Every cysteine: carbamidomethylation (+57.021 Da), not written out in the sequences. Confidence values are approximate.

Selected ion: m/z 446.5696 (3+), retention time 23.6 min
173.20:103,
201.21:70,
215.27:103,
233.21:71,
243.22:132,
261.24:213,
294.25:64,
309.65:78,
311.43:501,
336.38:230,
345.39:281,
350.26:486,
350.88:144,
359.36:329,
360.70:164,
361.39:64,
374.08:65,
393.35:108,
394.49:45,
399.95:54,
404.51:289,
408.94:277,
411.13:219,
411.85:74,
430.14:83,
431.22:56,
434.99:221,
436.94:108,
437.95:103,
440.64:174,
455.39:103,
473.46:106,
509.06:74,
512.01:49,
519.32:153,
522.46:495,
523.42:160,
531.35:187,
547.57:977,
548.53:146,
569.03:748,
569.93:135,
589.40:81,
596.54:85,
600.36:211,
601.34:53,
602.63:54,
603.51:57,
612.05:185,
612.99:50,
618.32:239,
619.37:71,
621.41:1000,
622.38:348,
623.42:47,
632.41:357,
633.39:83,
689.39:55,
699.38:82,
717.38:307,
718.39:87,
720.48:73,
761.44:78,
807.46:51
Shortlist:
1. KGESESVVEVFK | 99%
Formula: C59H96N14O21 | Theoretical neutral mass: 1336.6874 Da | Stretches of unproven order: K1-E5, F11-K12
Peak assignments: 294.25 is y2 | 309.65 is b6 2+ | 311.43 is y5 2+ | 350.26 is b7-H2O 2+ | 359.36 is b7 2+ | 360.70 is y6 2+ | 393.35 is y3 | 404.51 is y7 2+ | 408.94 is b8 2+ | 440.64 is precursor-H2O 3+ | 473.46 is b9 2+ | 522.46 is y4 | 523.42 is y4 13C | 531.35 is b5 | 596.54 is b11 2+ or y11-H2O 2+ | 618.32 is b6 | 619.37 is b6 13C | 621.41 is y5 | 622.38 is y5 13C | 699.38 is b7-H2O | 717.38 is b7 | 718.39 is b7 13C | 720.48 is y6 | 807.46 is y7

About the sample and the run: The sample was obtained from Eubacterium limosum. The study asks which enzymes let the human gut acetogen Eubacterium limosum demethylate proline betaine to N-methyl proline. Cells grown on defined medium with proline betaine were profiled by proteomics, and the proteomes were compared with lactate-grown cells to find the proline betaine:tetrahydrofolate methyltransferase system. Experimental condition: strain: ATCC 8486; material: cells; medium: defined medium with 50 mM proline betaine; treatment: growth substrate proline betaine. The digesting enzyme was trypsin. Spectrometer: Orbitrap Fusion. MS2 resolution: low (0.5 m/z tolerance).